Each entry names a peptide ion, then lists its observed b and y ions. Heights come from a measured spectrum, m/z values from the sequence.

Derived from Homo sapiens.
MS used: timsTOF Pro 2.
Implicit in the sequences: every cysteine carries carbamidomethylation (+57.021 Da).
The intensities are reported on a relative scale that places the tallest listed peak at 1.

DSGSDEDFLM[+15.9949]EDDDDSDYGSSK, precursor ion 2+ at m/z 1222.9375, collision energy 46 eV
• 234.14 1.00 [y2]
• 541.26 0.41 [y5]
• 591.19 0.58 [b6]
• 656.29 0.32 [y6]
• 706.22 0.67 [b7]
• 743.32 0.72 [y7]
• 853.28 0.84 [b8]
• 966.37 0.45 [b9]
• 973.37 0.47 [y9]
• 1242.45 0.80 [b11]
• 1332.47 0.52 [y12]
• 1592.59 0.60 [y14]

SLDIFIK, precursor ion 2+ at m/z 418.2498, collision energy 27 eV
• 260.20 0.28 [y2]
• 407.27 0.64 [y3]
• 520.35 0.35 [y4]
• 576.30 0.28 [b5]
• 635.38 1.00 [y5]
• 748.46 0.37 [y6]

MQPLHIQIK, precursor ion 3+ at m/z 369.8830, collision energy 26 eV
• 260.11 0.37 [b2]
• 319.70 1.00 [y5^2]
• 388.26 0.82 [y3]
• 424.77 0.48 [y7^2]
• 501.34 0.42 [y4]
• 638.40 0.37 [y5]
• 751.48 0.51 [y6]

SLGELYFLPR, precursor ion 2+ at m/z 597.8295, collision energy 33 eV
• 258.14 1.00 [b3]
• 272.17 0.31 [y2]
• 385.26 0.47 [y3]
• 387.19 0.73 [b4]
• 500.27 0.55 [b5]
• 532.32 0.85 [y4]
• 695.39 0.91 [y5]
• 808.47 1.00 [y6]
• 810.40 0.38 [b7]
• 937.51 0.52 [y7]
• 994.54 0.59 [y8]

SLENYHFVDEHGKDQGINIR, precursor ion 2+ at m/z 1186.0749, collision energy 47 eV
• 444.21 0.52 [b4]
• 700.41 0.80 [y6]
• 744.33 1.00 [b6]
• 990.47 0.91 [b8]
• 1137.61 0.65 [y10]

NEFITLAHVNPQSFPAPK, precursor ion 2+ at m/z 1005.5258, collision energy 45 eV
• 391.16 0.48 [b3]
• 412.26 1.00 [y4]
• 504.25 0.53 [b4]
• 605.29 0.39 [b5]
• 789.41 0.50 [b7]
• 871.47 0.55 [y8]
• 926.47 0.81 [b8]
• 985.51 0.27 [y9]
• 1025.54 0.60 [b9]
• 1084.58 0.38 [y10]
• 1139.58 0.19 [b10]
• 1221.64 0.44 [y11]